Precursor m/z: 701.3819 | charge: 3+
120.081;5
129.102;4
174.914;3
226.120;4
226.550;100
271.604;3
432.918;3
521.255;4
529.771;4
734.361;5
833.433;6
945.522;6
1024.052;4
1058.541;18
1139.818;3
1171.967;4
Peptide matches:
- AFKPTIMVGVPQVWEMIR (0.60)
- anything else (0.40)
Measured neutral mass: 2101.124 Da
Annotated peaks:
734.361 → y5
833.433 → y6
1058.541 → y8
529.771 → y8^2+
945.522 → b9
521.255 → y8-NH3^2+
120.081 → imm. F

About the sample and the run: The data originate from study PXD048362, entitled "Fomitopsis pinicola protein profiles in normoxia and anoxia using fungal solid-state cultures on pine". Derived from Fomitopsis pinicola. Proteins were subjected to digestion with trypsin. Instrument for these spectra: Orbitrap Exploris 480.